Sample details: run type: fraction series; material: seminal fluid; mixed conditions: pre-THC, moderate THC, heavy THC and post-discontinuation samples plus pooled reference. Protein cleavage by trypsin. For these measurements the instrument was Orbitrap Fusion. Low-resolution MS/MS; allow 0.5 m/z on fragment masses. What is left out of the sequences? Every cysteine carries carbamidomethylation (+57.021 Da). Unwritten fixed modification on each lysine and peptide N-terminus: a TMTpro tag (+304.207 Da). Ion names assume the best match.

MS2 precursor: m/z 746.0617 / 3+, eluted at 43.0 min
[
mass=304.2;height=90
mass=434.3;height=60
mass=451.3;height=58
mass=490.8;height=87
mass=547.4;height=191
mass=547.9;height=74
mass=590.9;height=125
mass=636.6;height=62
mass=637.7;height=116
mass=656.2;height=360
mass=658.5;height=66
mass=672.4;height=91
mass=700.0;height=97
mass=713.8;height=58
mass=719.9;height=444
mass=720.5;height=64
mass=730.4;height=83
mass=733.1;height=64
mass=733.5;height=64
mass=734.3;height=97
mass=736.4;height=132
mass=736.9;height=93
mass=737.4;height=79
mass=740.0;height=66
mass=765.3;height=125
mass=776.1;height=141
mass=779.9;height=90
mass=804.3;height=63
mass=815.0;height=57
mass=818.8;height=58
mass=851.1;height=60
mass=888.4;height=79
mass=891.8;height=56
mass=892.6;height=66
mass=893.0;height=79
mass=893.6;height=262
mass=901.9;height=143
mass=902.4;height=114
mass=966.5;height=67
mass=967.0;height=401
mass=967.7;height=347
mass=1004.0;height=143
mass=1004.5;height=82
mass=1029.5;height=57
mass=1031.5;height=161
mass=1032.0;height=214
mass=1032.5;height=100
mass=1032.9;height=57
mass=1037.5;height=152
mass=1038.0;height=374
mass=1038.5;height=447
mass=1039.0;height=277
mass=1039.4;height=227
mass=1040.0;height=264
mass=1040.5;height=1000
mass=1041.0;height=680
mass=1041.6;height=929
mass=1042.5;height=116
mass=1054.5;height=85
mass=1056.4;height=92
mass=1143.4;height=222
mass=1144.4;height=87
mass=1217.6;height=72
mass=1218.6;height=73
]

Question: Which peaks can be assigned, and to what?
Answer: {"y2": 304.2, "b1": 434.3, "b3++": 490.8, "b4++": 547.4, "b5++": 590.9, "b6++": 672.4, "b7++": 736.4, "y7": 765.3, "b8++": 779.9, "y13-H2O++": 893.0, "y13++": 901.9, "b12++": 967.0, "b13++": 1032.0, "y9": 1056.4, "y10": 1143.4, "y10 M+1": 1144.4}

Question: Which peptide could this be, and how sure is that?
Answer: ENKISYQSSSAEER - 0.99

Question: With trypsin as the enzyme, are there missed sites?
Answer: 1, located after K3.

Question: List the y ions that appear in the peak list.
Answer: y2, y7, y9, y10 and y13.